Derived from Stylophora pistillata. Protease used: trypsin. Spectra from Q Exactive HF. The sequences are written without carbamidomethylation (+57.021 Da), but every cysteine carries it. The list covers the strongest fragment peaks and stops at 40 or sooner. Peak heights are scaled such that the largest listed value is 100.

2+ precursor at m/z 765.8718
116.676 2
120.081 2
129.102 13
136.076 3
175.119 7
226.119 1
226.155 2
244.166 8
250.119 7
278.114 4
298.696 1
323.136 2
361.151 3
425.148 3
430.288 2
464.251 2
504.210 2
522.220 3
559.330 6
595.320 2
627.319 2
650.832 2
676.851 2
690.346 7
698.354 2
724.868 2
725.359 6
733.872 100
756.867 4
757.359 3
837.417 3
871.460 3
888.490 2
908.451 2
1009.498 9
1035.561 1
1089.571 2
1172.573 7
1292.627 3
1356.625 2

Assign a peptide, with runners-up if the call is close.
1) NYM(+15.99)AFTLDEVRR (99%)

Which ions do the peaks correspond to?
imm. F (120.081), imm. Y (136.076), y1 (175.119), a2 (250.119), b2 (278.114), b3-64 (361.151), b3 (425.148), y3 (430.288), y4 (559.330), y10-64^2 (595.320), y10^2 (627.319), precursor-64^2 (733.872), precursor-18^2 (756.867), precursor-17^2 (757.359), y7-17 (871.460), y7 (888.490), y8 (1035.561), y9-17 (1089.571), b11-64 (1292.627), b11 (1356.625)

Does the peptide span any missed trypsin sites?
Cleavage was missed after R11, for a total of 1.

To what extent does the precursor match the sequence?
A theoretical m/z of 765.8721 puts the error at -0.4 ppm.

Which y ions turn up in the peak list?
y1, y3, y4, y7, y8 and y10.